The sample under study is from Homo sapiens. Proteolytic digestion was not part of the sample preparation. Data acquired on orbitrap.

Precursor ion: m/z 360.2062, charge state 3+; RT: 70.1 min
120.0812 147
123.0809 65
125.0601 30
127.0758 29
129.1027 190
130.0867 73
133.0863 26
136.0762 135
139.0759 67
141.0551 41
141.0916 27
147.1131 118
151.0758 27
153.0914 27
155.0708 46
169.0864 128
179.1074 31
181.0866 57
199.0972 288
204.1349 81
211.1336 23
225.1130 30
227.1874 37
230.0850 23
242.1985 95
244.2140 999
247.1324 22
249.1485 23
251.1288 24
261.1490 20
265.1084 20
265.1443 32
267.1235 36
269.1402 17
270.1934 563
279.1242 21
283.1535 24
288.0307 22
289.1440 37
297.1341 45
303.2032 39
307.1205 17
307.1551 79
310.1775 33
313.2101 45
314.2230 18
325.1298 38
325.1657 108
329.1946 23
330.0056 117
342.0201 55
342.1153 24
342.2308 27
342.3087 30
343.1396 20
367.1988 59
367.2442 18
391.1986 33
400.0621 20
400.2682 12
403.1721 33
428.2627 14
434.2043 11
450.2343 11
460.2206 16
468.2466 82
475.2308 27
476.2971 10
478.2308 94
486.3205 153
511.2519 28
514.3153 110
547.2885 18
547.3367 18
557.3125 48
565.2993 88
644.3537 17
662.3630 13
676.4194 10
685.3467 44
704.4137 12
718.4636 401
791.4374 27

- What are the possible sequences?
  RLPFPTGYK
Assignment confidence: near certain

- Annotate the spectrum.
    270.19 b(2)
  129.10 y(1)-H2O
  486.32 a(4)
  120.08 immonium F
  136.08 immonium Y
  147.11 y(1)
  514.32 b(4)
  242.20 a(2)
  565.30 y(5)
  468.25 y(4)
  130.09 y(1)-NH3
  367.20 y(3)
  310.18 y(2)
  283.15 y(5) 2+
  249.15 b(4)-NH3 2+
  367.24 b(3)
  547.29 y(5)-H2O
  450.23 y(4)-H2O

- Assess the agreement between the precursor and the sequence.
  The computed m/z is 360.2063; the error is therefore -0.3 ppm.

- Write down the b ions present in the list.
  b2, b3 and b4.

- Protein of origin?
  Protein SPT2 homolog (SPTY2D1, Q68D10), residues 574 to 582.

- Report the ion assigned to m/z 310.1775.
  m/z 310.1775 is assigned as y(2), that is, the last 2 residues (YK), charge 1+.